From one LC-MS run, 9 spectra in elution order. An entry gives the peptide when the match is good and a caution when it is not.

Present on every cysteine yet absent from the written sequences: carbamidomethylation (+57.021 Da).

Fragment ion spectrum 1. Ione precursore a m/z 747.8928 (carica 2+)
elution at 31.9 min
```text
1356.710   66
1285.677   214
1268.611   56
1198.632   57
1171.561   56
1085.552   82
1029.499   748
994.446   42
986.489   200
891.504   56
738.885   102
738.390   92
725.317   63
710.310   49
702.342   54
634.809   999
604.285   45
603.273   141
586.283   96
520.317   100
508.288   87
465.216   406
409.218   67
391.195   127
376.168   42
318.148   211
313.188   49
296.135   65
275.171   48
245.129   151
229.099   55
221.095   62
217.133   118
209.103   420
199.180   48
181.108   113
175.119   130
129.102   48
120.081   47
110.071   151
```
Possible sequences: {"HASLVGNLVPDSER isolated at M+1": 0.99}
Assigned peaks:
mz,ion
175.119,y1
391.195,y3
603.273,y5
702.342,y6
986.489,y9
1085.552,y10
1198.632,y11
1285.677,y12
1356.710,y13
209.103,b2
296.135,b3
409.218,b4
508.288,b5
891.504,b9
181.108,a2
738.390,parent-18^2
110.071,immonium H
738.885,parent-18^2 13C

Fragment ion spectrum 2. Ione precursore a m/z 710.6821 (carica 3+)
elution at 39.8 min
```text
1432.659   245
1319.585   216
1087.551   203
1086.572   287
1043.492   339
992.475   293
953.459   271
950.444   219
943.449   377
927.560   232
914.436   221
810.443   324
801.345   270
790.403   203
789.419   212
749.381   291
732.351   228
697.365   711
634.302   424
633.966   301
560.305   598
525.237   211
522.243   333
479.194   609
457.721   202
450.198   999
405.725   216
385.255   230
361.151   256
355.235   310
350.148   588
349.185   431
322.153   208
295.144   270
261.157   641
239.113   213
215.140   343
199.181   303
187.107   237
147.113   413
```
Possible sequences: {"KTHGDFDLEFEIHGLENK isolated at M+1": 0.99}
Assigned peaks:
mz,ion
147.113,y1
261.157,y2
560.305,y5
697.365,y6
349.185,y6^2
810.443,y7
405.725,y7^2
1086.572,y9
950.444,y16^2
633.966,y16^3
801.345,b7
914.436,b8
457.721,b8^2
1043.492,b9
522.243,b9^2
1319.585,b11
1432.659,b12
992.475,y17-17^2
239.113,TH internal
634.302,y16^3 13C

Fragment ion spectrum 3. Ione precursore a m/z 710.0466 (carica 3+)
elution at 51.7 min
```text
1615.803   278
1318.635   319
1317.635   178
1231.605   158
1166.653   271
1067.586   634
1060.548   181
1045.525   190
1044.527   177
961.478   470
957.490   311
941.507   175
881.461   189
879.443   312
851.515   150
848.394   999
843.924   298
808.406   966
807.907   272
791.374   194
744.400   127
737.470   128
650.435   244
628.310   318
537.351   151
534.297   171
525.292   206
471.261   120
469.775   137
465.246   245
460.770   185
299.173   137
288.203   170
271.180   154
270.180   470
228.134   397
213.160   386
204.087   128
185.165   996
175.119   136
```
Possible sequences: {"LRPVALSNSEVLGYYGNFK isolated at M+1": 0.99}
Assigned peaks:
mz,ion
465.246,y4
628.310,y5
791.374,y6
848.394,y7
961.478,y8
1060.548,y9
537.351,b5
650.435,b6
737.470,b7
851.515,b8
469.775,b9^2
1067.586,b10
534.297,b10^2
1166.653,b11
175.119,b3-18^2
460.770,b9-18^2
525.292,b10-18^2
185.165,VL-28 internal
213.160,VL internal
270.180,VLG internal

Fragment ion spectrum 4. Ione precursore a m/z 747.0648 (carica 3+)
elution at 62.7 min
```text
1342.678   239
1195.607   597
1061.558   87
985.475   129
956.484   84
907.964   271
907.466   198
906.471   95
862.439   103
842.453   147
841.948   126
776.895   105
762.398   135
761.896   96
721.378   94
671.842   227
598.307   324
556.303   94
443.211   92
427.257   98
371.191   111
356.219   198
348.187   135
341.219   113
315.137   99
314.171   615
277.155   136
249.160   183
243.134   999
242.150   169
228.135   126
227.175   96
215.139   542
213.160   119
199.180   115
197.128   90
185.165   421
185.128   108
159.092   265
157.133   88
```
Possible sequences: {"IEALELQVFPLGDHSQISNK isolated at M+1": 0.90}
Assigned peaks:
mz,ion
348.187,y3
985.475,y9
1195.607,y11
598.307,y11^2
1342.678,y12
671.842,y12^2
721.378,y13^2
841.948,y15^2
906.471,y16^2
243.134,b2
314.171,b3
427.257,b4
556.303,b5
776.895,y14-17^2
215.139,a2
157.133,AL-28 internal
185.128,AL internal
228.135,QV internal
242.150,LQ internal
341.219,LQV internal
356.219,LEL internal
371.191,ELQ internal
443.211,EALE internal
842.453,y15^2 13C

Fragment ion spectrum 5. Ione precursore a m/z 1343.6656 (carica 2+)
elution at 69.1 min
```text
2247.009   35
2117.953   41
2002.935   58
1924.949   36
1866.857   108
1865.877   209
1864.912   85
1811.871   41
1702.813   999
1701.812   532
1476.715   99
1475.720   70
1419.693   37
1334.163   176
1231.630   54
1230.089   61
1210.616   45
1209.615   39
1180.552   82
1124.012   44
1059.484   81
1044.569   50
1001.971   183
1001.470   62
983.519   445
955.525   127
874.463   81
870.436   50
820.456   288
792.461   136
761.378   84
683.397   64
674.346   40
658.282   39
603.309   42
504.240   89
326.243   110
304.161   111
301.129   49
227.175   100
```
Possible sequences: {"ILVIEDHYPEGGMGEAVLSAVAEER isolated at M+2": 0.99}
Assigned peaks:
mz,ion
304.161,y2
504.240,y4
603.309,y5
674.346,y6
761.378,y7
874.463,y8
1044.569,y10
1475.720,y15
1701.812,y17
1001.470,y19^2
227.175,b2
326.243,b3
683.397,b6
820.456,b7
983.519,b8
1209.615,b10
955.525,y9-18
792.461,a7
1334.163,parent-17^2
301.129,HY internal
1001.971,y19^2 13C
1210.616,b10 13C
1476.715,y15 13C
1702.813,y17 13C

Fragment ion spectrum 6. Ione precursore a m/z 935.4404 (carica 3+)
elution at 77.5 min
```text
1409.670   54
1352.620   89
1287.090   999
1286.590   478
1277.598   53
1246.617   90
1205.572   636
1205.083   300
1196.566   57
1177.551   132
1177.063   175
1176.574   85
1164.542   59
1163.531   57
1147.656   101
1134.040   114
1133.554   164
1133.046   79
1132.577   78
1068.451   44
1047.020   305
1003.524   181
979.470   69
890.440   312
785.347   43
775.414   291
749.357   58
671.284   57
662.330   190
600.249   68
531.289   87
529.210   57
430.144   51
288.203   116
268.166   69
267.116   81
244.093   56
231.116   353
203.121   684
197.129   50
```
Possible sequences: {"VMYGSGDLRPWMYNELDIMNELR isolated at M+2": 0.99}
Assigned peaks:
mz,ion
288.203,y2
531.289,y4
662.330,y5
775.414,y6
890.440,y7
1003.524,y8
1132.577,y9
1246.617,y10
1409.670,y11
1047.020,y16^2
1133.046,y18^2
231.116,b2
979.470,b9
1196.566,y20-17^2
1277.598,y21-18^2
203.121,a2
244.093,NE internal
1133.554,y18^2 13C

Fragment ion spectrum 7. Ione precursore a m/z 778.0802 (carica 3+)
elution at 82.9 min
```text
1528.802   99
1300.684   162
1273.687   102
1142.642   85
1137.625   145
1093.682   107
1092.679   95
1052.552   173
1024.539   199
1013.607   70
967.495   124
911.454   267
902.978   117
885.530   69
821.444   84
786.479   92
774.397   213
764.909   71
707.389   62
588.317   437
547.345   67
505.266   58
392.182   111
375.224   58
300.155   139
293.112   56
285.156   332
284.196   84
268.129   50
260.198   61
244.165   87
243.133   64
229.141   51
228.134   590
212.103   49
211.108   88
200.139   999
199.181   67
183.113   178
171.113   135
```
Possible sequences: {"NLGLEYLDLYLIHWPCALK isolated at M+1": 0.99}
Assigned peaks:
mz,ion
260.198,y2
588.317,y5
774.397,y6
911.454,y7
1024.539,y8
1137.625,y9
1300.684,y10
707.389,y11^2
1528.802,y12
764.909,y12^2
821.444,y13^2
902.978,y14^2
967.495,y15^2
1052.552,y17^2
228.134,b2
285.156,b3
211.108,b2-17
268.129,b3-17
200.139,a2
171.113,LG internal
243.133,LE internal
284.196,LGL internal
293.112,EY internal
300.155,GLE internal
392.182,YLD internal
505.266,YLDL internal

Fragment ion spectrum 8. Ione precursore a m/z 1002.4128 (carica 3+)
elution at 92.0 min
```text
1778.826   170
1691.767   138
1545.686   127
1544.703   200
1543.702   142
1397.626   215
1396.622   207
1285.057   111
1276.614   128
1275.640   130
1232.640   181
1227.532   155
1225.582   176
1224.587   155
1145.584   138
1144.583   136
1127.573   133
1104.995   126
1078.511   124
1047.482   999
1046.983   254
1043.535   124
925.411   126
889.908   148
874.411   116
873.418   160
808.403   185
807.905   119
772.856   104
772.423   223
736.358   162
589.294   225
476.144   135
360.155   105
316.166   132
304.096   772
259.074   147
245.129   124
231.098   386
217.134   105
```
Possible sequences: {"DGMMDGGMDPFASFFGDFGFHFGGAEQ(deam)K isolated at M+2": 0.55, "DGMMDGGMDPFASFFGDFGFHFGGAEQK isolated at M+3": 0.35}
Assigned peaks, taking the likeliest candidate:
mz,ion
874.411,y8
1078.511,y10
1225.582,y11
1397.626,y13
1544.703,y14
772.856,y14^2
1691.767,y15
1778.826,y16
889.908,y16^2
925.411,y17^2
1047.482,y19^2
1104.995,y20^2
1227.532,y23^2
1285.057,y24^2
304.096,b3
217.134,PF-28 internal
245.129,PF internal
316.166,PFA internal

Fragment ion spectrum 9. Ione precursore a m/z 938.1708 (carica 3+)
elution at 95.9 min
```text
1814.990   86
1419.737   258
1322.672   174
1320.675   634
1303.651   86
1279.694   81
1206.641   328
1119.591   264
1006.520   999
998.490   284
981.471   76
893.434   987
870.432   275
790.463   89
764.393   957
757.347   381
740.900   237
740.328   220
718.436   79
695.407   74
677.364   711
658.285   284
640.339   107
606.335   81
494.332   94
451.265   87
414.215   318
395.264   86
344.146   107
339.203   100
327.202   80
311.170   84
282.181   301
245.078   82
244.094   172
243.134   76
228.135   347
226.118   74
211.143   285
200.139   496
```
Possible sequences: {"NLWDEVIQPLALVNSLLESPEYLR isolated at M+1": 0.99}
Assigned peaks:
mz,ion
451.265,y3
677.364,y5
764.393,y6
893.434,y7
1006.520,y8
1119.591,y9
1206.641,y10
1320.675,y11
1419.737,y12
228.135,b2
414.215,b3
658.285,b5
757.347,b6
870.432,b7
998.490,b8
1303.651,y11-17
740.328,b6-17
981.471,b8-17
200.139,a2
211.143,PL internal
226.118,QP internal
243.134,LE internal
245.078,DE internal
282.181,PLA internal
327.202,LVN internal
339.203,IQP internal
344.146,DEV internal
395.264,PLAL internal
494.332,PLALV internal

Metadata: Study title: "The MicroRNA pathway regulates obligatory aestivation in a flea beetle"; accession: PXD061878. Taxon: Psylliodes chrysocephalus. Sample details: material: whole body, adult females (pool of 4). Proteins were cut into peptides with trypsin. Fragmentation by HCD; spectra measured on Q Exactive.